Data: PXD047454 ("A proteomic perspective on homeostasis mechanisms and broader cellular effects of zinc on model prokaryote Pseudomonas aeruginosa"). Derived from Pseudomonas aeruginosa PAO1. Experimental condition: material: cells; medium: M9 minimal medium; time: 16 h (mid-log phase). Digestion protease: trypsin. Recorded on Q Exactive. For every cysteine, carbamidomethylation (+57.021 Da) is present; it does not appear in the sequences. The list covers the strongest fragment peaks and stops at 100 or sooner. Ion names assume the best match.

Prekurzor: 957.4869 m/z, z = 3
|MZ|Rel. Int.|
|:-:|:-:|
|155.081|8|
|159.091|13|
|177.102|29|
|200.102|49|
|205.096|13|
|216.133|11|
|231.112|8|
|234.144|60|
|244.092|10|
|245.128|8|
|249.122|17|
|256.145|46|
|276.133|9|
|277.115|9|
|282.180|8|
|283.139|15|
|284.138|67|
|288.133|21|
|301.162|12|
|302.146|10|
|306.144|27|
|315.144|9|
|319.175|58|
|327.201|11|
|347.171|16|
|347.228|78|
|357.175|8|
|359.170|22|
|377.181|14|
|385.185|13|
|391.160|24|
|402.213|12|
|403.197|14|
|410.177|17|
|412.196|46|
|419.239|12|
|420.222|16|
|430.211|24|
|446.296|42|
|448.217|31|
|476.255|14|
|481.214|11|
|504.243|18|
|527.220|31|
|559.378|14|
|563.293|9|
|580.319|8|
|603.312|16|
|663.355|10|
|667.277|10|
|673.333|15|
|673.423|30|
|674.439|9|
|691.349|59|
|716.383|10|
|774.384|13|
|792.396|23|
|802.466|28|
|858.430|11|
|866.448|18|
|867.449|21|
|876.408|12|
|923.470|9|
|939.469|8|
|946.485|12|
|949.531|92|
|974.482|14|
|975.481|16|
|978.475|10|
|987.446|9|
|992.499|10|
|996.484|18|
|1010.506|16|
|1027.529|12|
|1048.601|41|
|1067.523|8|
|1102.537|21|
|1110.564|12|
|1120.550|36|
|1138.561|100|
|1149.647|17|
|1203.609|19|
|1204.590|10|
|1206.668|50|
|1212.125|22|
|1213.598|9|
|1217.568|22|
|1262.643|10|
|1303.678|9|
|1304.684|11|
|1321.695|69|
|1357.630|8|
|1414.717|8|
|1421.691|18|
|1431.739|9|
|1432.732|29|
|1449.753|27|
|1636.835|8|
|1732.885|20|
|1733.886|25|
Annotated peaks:
- y2, 234.14
- y3, 347.23
- y4, 446.30
- y5, 559.38
- y6, 673.42
- y7, 802.47
- y8, 949.53
- y9, 1048.60
- y10, 1149.65
- y11, 1206.67
- y12, 1321.70
- y13, 1449.75
- y15, 1732.89
- y17^2+, 974.48
- y22^2+, 1212.13
- y23^2+, 1262.64
- b3, 200.10
- b4, 347.17
- b5, 448.22
- b9, 866.45
- b10, 923.47
- b11, 1010.51
- b12, 1138.56
- b14, 1421.69
- y2-18, 216.13
- y12-18, 1303.68
- y13-18, 1431.74
- y13-17, 1432.73
- y15-17^2+, 858.43
- y22-17^2+, 1203.61
- b5-18, 430.21
- b11-18, 992.50
- b12-18, 1120.55
- a4, 319.18
- a5, 420.22
- a12, 1110.56
- int(GF-28), 177.10
- int(GF), 205.10
- int(FT-18), 231.11
- int(QD), 244.09
- int(FT), 249.12
- int(PW-28), 256.15
- int(AGF), 276.13
- int(FE), 277.12
- int(PLA), 282.18
- int(PW), 284.14
- int(GFT-18), 288.13
- int(GFT), 306.14
- int(WQ), 315.14
- int(NLV), 327.20
- int(ENL), 357.18
- int(AGFT), 377.18
- int(FEN), 391.16
- int(GFTP), 403.20
- int(HGSQ), 410.18
- int(QPW), 412.20
- int(PLAH), 419.24
- int(FENL), 504.24
- int(PWQD), 527.22
- int(PLAHGS), 563.29
- immonium W, 159.09
- y12-18 isotope, 1304.68
- y15 isotope, 1733.89
Candidate sequences:
1. AAGFTPLAHGSQPWQDGTVFENLVLSK [firm]
PTMs: none
Elemental formula: C131H196N34O39
Mass error: -0.4 ppm
Bonds covered: 19 of 26
From protein: Probable sugar-binding periplasmic protein (PA3190, Q9HZ48)
Position in protein: 176-202